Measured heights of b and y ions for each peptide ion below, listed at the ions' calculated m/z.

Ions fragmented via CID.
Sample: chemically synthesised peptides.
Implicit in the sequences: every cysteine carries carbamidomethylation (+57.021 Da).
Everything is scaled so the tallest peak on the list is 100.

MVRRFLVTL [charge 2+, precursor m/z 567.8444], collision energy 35
231.116	5	b2
233.150	28	y2
272.163	6	b4²⁺
332.218	3	y3
345.697	8	b5²⁺
387.217	4	b3
402.239	14	b6²⁺
445.302	12	y4
451.773	16	b7²⁺
452.790	9	y7²⁺
502.297	100	b8²⁺
502.324	100	y8²⁺
543.318	15	b4
592.370	1	y5
690.387	5	b5
748.472	9	y6
803.471	5	b6
904.573	2	y7
1003.587	4	b8
1003.641	4	y8

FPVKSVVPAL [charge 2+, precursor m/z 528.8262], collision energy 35
203.139	2	y2
245.128	3	b2
280.166	1	b5²⁺
300.192	66	y3
344.197	2	b3
357.231	1	y7²⁺
379.234	1	b7²⁺
399.260	5	y4
406.766	1	y8²⁺
427.760	9	b8²⁺
455.292	11	y9²⁺
463.279	31	b9²⁺
472.292	3	b4
498.329	1	y5
559.324	1	b5
585.361	1	y6
658.392	5	b6
713.456	3	y7
757.461	100	b7
812.524	6	y8
854.513	1	b8
909.577	1	y9
925.551	5	b9

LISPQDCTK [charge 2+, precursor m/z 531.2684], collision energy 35
227.175	22	b2
248.160	1	y2
262.113	1	y4²⁺
314.207	14	b3
326.142	1	y5²⁺
374.668	7	y6²⁺
408.191	4	y3
411.260	1	b4
418.184	46	y7²⁺
474.726	2	y8²⁺
523.218	13	y4
539.319	1	b5
651.277	1	y5
654.346	3	b6
748.329	34	y6
814.376	1	b7
835.361	100	y7
915.424	1	b8
948.445	1	y8

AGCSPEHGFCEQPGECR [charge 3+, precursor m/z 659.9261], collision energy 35
261.110	1	y4²⁺
289.096	4	b3
309.637	17	y5²⁺
335.150	5	y2
370.145	1	b7²⁺
373.666	2	y6²⁺
376.129	2	b4
398.656	1	b8²⁺
438.187	1	y7²⁺
464.192	2	y3
472.190	1	b9²⁺
473.181	1	b5
518.203	4	y8²⁺
521.214	7	y4
552.205	8	b10²⁺
591.737	1	y9²⁺
602.224	1	b6
616.727	13	b11²⁺
618.266	100	y5
620.248	2	y10²⁺
680.756	74	b12²⁺
688.777	1	y11²⁺
729.282	5	b13²⁺
739.283	1	b7
746.325	6	y6
753.298	1	y12²⁺
757.793	2	b14²⁺
796.304	1	b8
801.825	14	y13²⁺
822.314	4	b15²⁺
845.341	24	y14²⁺
875.368	5	y7
902.330	1	b16²⁺
925.356	5	y15²⁺
943.373	8	b9
953.867	2	y16²⁺
1035.398	2	y8
1103.403	3	b10
1182.467	1	y9
1232.446	3	b11
1239.488	1	y10
1360.505	7	b12
1376.547	1	y11